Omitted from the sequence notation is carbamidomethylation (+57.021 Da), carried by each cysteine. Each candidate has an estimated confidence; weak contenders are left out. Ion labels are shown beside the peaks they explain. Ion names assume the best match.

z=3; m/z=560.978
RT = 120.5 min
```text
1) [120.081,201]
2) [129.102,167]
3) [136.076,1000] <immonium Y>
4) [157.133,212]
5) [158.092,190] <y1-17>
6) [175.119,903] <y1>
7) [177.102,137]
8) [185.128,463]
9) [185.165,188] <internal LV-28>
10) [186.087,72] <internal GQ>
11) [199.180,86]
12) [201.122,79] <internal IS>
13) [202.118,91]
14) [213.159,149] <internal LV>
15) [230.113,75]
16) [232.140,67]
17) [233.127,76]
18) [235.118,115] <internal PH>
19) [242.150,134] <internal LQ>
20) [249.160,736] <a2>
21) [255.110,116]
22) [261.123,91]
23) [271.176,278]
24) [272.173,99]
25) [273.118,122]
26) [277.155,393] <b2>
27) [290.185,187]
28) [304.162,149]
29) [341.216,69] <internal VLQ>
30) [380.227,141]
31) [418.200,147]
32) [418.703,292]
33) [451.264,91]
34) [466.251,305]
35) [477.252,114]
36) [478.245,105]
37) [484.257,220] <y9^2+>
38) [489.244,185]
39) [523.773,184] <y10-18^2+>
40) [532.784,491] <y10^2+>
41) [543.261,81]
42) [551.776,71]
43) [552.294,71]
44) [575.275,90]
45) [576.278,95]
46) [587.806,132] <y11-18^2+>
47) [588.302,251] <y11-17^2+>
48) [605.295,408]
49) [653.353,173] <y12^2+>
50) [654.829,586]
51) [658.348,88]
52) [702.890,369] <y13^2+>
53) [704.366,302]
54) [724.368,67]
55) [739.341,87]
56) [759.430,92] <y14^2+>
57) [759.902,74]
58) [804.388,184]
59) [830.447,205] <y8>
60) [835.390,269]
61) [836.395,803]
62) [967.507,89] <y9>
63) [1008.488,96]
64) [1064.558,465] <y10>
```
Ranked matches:
- YLVLQPHGQGVNISR - 99%
Calculated mass: 1679.9107 Da; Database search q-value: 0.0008; Stretches of unproven order: L4-Q5, G8-S14

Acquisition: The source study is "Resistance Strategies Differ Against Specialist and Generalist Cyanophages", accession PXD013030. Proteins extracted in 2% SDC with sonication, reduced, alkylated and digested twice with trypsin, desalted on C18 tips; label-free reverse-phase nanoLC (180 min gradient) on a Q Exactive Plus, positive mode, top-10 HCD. Recorded for this sample: organism: Synechococcus; treatment: cyanophage infection. For digestion, trypsin was used. Which fragmentation method? HCD.